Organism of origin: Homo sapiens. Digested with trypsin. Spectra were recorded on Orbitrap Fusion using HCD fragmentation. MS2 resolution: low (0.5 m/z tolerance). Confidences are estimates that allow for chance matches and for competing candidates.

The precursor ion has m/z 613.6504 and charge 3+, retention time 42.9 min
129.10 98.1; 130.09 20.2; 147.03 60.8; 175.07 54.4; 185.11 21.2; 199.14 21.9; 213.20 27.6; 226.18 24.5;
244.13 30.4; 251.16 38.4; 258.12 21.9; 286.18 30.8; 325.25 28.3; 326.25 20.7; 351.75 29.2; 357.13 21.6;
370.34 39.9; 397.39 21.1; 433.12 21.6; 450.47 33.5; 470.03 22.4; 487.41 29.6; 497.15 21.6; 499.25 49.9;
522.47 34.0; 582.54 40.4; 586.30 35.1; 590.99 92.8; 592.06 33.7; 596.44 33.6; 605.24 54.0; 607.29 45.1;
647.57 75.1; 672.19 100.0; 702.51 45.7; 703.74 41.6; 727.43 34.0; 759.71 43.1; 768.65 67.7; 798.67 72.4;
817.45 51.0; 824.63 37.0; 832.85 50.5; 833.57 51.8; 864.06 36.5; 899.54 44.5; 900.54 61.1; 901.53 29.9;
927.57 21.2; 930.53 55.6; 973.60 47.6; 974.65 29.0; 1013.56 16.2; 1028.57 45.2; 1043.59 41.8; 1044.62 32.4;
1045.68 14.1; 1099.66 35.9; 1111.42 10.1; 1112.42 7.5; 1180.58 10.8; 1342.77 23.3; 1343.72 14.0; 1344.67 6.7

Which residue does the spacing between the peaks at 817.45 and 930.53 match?
gap=113.08; residue=leucine or isoleucine (L/I); residue mass=113.08

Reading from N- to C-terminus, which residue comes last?
R = arginine.

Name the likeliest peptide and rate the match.
SSEEILHLLDNGNKNR, probability 0.99

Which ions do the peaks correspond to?
702.51 y6, 351.75 y6(2+), 817.45 y7, 930.53 y8, 1043.59 y9, 522.47 y9(2+), 1180.58 y10, 590.99 y10(2+), 647.57 y11(2+), 470.03 y12(3+), 768.65 y13(2+), 433.12 b4, 286.18 b3-H2O, 147.03 a2, 175.07 b2 or y1, 832.85 y14(2+) or b15(2+), 1044.62 y9 isotope

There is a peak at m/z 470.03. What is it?
The peak at m/z 470.03 belongs to y12(3+), i.e. the last 12 residues (ILHLLDNGNKNR), charge 3+.

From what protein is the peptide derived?
Kinesin-like protein KIF18A (KIF18A, Q8NI77), residues 199 to 214.

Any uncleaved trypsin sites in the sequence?
Cleavage was missed after K14, for a total of 1.

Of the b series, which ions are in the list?
b4.